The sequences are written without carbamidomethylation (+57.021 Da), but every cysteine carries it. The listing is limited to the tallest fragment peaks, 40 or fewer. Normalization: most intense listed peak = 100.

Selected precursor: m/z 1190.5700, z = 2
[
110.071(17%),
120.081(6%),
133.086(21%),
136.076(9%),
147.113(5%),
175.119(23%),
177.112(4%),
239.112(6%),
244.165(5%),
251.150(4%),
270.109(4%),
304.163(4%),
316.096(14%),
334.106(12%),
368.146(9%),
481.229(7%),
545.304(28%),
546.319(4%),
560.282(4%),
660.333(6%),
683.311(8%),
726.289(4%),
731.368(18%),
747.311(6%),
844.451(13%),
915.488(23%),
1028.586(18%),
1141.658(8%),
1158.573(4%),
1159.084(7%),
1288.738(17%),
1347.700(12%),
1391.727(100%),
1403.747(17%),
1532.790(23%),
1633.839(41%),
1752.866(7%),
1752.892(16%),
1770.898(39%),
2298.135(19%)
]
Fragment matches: y1 at 175.119, y2 at 304.163, y4 at 545.304, y5 at 660.333, y6 at 731.368, y7 at 844.451, y8 at 915.488, y10 at 1141.658, y12 at 1403.747, y13 at 1532.790, y14 at 1633.839, y15 at 1770.898, b3 at 334.106, b6 at 747.311, y15-H2O at 1752.892, b3-CH4SO at 270.109, b3-H2O at 316.096, b6-CH4SO at 683.311, parent-CH4SO(2+) at 1158.573, internal HT at 239.112, internal LH at 251.150, H immonium at 110.071, F immonium at 120.081, Y immonium at 136.076, parent-CH4SO(2+)+i at 1159.084
Suggested sequence: EGM[Oxidation]YLHTEDFLLAIADQLER [probable, 90%]
Modified residues: oxidation on M3
Calculated mass: 2379.1417 Da
Mass error: -6.8 ppm
Share of listed intensity explained: 60%
Backbone bonds with an ion: 13 of 19
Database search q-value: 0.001
Measured neutral mass: 2379.125 Da
Order taken from the database: E1-M3, Y4-L5, D9-F10, Q17-L18

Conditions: Organisms in this study: Spodoptera frugiperda and Trichoplusia ni. Experimental condition: strain: Sf21; material: cells; extract: tryptic peptides, high pH reversed-phase prefractionated; method: MaxQuant Andromeda peak list, HCD FTMS. Digestion protease: trypsin. Charge deconvolution was applied to those fragments whose charge was readable.